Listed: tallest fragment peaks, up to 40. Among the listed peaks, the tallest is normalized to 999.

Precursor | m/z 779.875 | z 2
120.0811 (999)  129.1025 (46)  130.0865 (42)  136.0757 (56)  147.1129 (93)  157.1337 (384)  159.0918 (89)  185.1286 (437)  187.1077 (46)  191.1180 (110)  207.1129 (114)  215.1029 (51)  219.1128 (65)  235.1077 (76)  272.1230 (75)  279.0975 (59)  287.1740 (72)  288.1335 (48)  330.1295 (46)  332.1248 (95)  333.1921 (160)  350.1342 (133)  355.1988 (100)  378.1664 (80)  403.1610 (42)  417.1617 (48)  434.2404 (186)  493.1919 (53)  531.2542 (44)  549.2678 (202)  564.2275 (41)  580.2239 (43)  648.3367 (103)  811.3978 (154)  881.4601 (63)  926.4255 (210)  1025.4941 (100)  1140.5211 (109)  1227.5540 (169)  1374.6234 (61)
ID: IAFSDVDYVDTWK (very high)
Modifications: none
Molecular formula: C73H103N15O23
Intensity explained: 92%
Bonds covered: 11 of 12
From protein: SFRICE_036660 (SFRICE_036660, A0A2H1W567)
Location: 67-79
Fragment annotation:
y1	147.1129
y2	333.1921
y3	434.2404
y4	549.2678
y5	648.3367
y6	811.3978
y7	926.4255
y8	1025.4941
y9	1140.5211
y10	1227.5540
y11	1374.6234
b2	185.1286
y1-H2O	129.1025
y1-NH3	130.0865
y4-H2O	531.2542
a2	157.1337
int DV-CO	187.1077
int AF-CO	191.1180
int FS-CO	207.1129
int DV	215.1029
int AF	219.1128
int FS	235.1077
int DY	279.0975
int TW	288.1335
int DVD	330.1295
int FSD-H2O	332.1248
int FSD	350.1342
int VDY	378.1664
int DTW	403.1610
int SDVD	417.1617
int DVDY	493.1919
imm(F)	120.0811
imm(Y)	136.0757
imm(W)	159.0918

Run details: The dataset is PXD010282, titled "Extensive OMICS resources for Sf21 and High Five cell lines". Species listed for the study: Spodoptera frugiperda and Trichoplusia ni. Sample conditions: strain: Sf21; material: cells; extract: tryptic peptides, high pH reversed-phase prefractionated; method: MaxQuant Andromeda peak list, HCD FTMS. Digestion was done with trypsin. Peaks come from MaxQuant's processed lists, in which most multiply charged fragments are given as 1+.